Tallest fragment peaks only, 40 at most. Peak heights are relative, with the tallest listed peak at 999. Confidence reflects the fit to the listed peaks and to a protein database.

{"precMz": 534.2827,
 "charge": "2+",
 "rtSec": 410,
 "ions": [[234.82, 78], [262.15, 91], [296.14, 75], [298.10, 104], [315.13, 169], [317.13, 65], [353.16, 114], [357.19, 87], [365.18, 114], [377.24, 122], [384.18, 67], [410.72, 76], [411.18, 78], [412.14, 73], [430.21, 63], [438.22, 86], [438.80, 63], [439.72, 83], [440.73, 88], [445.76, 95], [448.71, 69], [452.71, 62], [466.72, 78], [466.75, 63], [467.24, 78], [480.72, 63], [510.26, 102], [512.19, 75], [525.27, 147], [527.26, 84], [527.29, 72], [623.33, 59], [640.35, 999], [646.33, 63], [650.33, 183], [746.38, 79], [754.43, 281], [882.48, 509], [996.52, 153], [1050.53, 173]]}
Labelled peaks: y2 +SR = 262.15, y4 +QH = 527.26, y5 +L = 640.35, y7 +EL = 882.48, y8 +N = 996.52, b3 +ANE = 315.13, y5-NH3 = 623.33, b3-NH3 = 298.10, b4-NH3 = 411.18, b8-H2O^2 = 438.22, prec-H2O^2 = 525.27, int QHS = 353.16
Best hit: ANELLQHSR
Posterior probability: 99%
Modifications: none | Formula: C44H74N16O15 | Bond coverage: 6 of 8 | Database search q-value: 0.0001 | Protein match: Nuclear pore complex protein Nup155 (NUP155, A0A3Q1M9F3) | Position in protein: 935-943 | Taxon: Bos taurus

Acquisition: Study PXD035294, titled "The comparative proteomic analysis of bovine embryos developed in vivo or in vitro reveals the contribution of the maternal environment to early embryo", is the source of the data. Organism of origin: Bos taurus. Proteolysis was carried out with trypsin. Instrument: timsTOF.